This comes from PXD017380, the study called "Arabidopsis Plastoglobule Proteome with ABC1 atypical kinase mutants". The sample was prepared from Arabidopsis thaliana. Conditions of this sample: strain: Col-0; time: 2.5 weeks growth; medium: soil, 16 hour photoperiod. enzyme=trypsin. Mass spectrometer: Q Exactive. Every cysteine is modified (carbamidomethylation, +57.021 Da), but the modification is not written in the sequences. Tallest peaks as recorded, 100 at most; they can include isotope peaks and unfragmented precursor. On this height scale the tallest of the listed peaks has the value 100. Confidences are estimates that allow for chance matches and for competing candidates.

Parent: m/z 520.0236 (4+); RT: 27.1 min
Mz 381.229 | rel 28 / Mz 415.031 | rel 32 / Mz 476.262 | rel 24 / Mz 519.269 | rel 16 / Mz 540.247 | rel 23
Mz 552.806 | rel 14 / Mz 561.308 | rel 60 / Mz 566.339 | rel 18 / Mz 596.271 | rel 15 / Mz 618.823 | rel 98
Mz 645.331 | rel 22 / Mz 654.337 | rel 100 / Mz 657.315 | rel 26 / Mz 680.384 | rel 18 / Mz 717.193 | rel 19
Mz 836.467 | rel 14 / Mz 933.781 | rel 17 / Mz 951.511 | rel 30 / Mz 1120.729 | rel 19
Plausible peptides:
1. EGQSVGVIADGIDK(fo)NGKPHK	40%
Precursor neutral mass: 2076.065 Da
Fragment annotation:
y12^2: 654.337
y11^2: 618.823
y10^2: 561.308
y8: 951.511
y3: 381.229
b7: 657.315
y8^2: 476.262
b6-H2O: 540.247
y12-H2O^2: 645.331
y6: 680.384
y5: 566.339
y7: 836.467